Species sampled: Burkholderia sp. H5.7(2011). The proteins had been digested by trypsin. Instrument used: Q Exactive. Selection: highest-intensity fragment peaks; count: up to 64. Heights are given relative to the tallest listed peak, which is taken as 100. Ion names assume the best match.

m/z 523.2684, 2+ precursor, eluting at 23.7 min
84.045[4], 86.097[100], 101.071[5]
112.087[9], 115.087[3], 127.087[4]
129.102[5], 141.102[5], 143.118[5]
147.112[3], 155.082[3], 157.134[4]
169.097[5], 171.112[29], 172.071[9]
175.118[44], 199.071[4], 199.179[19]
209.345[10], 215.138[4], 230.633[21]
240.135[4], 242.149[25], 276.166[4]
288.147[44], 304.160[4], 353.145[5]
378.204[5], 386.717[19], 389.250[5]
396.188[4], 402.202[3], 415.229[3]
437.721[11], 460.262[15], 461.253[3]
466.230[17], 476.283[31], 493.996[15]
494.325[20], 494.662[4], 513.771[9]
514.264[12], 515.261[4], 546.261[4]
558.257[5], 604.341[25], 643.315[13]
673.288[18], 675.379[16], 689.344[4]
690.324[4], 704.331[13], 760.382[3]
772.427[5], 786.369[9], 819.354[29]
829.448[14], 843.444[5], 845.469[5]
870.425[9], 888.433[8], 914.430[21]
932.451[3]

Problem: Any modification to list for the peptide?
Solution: No reportable modification.

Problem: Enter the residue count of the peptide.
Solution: The peptide is 10 residues long.

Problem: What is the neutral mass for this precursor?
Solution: With 1.00728 as the proton mass, (m/z − 1.00728) × 2 = 1044.522 Da.

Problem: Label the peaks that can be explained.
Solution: 175.118 is y1, 276.166 is y2, 389.250 is y3, 476.283 is y4, 604.341 is y5, 675.379 is y6, 772.427 is y7, 386.717 is y7^2+, 829.448 is y8, 415.229 is y8^2+, 378.204 is y7-NH3^2+, 199.071 is b2-H2O, 353.145 is b4-H2O, 514.264 is p-H2O^2+, 84.045 is immonium E-H2O, 86.097 is immonium L/I, 101.071 is immonium Q, 112.087 is immonium R-NH3

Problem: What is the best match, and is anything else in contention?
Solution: ESGPAQSLTR
Estimated confidence: near certain
Close rivals: nothing close

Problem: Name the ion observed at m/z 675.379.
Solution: The peak at m/z 675.379 is the ion y6, which here means the last 6 residues (AQSLTR), charge 1+.

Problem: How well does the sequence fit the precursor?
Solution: The calculated value is m/z 523.2673, and the resulting error is +2.2 ppm.

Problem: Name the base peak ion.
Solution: m/z 86.097 represents immonium L/I, namely the immonium ion of leucine or isoleucine.